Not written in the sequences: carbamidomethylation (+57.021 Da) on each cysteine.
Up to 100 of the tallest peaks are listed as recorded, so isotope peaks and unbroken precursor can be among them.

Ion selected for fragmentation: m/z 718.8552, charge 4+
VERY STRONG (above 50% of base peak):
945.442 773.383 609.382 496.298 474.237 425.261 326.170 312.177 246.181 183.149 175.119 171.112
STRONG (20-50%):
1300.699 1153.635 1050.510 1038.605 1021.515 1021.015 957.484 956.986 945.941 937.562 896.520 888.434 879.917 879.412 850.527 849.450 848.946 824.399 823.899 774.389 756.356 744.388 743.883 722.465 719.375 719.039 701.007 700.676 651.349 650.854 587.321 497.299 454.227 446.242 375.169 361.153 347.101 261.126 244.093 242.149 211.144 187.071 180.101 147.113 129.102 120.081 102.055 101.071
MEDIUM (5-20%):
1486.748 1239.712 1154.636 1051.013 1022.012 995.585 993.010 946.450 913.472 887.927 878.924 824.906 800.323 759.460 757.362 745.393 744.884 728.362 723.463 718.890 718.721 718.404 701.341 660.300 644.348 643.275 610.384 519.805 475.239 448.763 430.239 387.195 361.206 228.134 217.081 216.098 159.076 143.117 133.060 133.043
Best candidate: IM[Oxidation]NVIGEPIDQCGEFDTSQLLAIHR [99%]
Calculated monoisotopic mass: 2871.3895 Da
Matched intensity: 75%
Bonds covered: 21 of 24
Organism: Marchantia polymorpha
Neutral mass: 2871.392 Da
Order not shown by the fragments: I1-M2, P8-I9, G13-E14
Fragment annotation: 101.071 imm. Q, 102.055 imm. E, 120.081 imm. F, 133.043 imm. C(cam), 143.117 internal IG-CO, 159.076 internal GE-CO, 171.112 internal IG, 175.119 y1, 183.149 internal PI-CO, 187.071 internal GE, 211.144 internal PI, 216.098 internal SQ, 217.081 internal DT, 242.149 internal QL, 244.093 internal DQ, 261.126 b2, 312.177 y2, 326.170 internal PID, 347.101 internal CGE, 361.153 internal M[Oxidation]NV, 375.169 b3, 425.261 y3, 446.242 a4, 454.227 internal PIDQ, 474.237 b4, 475.239 b4 13C, 496.298 y4, 497.299 y4 13C, 519.805 y9²⁺, 587.321 b5, 609.382 y5, 610.384 y5 13C, 644.348 b6, 650.854 y11²⁺, 700.676 y18³⁺, 701.007 y18³⁺ 13C, 701.341 y18³⁺ 13C2, 722.465 y6, 723.463 y6 13C, 743.883 y13²⁺, 744.388 y13²⁺ 13C, 744.884 y13²⁺ 13C2, 745.393 a7, 756.356 b7-NH3, 757.362 b7-NH3 13C, 773.383 b7, 774.389 b7 13C, 823.899 y14²⁺, 824.399 y14²⁺ 13C, 824.906 y14²⁺ 13C2, 850.527 y7, 878.924 y15-H2O²⁺, 879.412 y15-NH3²⁺, 879.917 y15-NH3²⁺ 13C, 887.927 y15²⁺, 888.434 y15²⁺ 13C, 937.562 y8, 945.442 y16²⁺, 945.941 y16²⁺ 13C, 946.450 y16²⁺ 13C2, 1038.605 y9, 1050.510 y18²⁺, 1051.013 y18²⁺ 13C, 1153.635 y10, 1154.636 y10 13C, 1300.699 y11

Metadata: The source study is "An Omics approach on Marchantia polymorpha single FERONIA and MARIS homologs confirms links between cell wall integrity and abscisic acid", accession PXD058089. Species of origin: Marchantia polymorpha. Experimental condition: run type: fraction series; material: thallus with rhizoids; pooled conditions: Tak-1, Tak-2, Mpfer-1, Mpmri-1; extract: strong cation exchange fractionation; fraction: SCX fraction 7. Enzyme used for proteolysis: trypsin. Data were collected with HCD fragmentation on Q Exactive Plus.